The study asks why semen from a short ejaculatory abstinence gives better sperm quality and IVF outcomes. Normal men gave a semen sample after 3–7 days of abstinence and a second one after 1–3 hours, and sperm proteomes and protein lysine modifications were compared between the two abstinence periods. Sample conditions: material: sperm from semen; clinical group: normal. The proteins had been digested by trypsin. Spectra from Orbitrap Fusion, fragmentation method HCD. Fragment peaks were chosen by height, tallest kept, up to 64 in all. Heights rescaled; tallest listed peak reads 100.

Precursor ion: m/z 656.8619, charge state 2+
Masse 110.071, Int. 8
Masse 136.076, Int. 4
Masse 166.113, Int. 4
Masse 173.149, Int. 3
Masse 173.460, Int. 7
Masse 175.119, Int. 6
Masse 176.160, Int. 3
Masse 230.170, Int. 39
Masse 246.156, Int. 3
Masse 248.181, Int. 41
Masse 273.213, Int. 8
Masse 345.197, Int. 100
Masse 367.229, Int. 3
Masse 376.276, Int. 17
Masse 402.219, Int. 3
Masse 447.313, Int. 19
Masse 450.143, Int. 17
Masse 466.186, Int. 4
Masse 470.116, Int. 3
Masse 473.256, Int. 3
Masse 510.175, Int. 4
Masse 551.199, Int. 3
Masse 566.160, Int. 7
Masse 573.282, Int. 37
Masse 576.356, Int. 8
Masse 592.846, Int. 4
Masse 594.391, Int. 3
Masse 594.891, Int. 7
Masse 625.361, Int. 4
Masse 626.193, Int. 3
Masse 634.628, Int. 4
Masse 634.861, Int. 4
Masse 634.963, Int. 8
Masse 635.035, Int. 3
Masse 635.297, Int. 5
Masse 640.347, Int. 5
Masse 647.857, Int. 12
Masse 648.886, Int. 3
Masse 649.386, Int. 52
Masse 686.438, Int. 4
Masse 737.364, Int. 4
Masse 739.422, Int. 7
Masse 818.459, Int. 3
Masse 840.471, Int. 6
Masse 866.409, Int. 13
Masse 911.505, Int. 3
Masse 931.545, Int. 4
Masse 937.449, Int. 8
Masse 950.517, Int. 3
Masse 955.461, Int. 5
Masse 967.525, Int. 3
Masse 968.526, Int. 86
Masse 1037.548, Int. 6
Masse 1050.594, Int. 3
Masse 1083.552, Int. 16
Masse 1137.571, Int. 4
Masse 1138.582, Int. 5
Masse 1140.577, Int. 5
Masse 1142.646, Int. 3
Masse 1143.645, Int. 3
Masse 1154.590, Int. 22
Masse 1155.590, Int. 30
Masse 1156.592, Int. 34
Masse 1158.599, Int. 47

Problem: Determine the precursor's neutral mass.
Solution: From (m/z − 1.00728) × 2 we get 1311.709 Da.

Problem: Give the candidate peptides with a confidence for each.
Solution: (tmt)-N(deam)GATYEAK(tmt)
Certainty: 99%

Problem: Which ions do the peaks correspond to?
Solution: y1+ = 376.28; y2+ = 447.31; y3+ = 576.36; y4+ = 739.42; y5+ = 840.47; y6+ = 911.51; y7+ = 968.53; b1+ = 345.20; b2+ = 402.22; b3+ = 473.26; b5+ = 737.36; b6+ = 866.41; b7+ = 937.45; y7-H2O+ = 950.52; precursor-H2O++ = 647.86; imm. Y = 136.08; intact tag = 230.17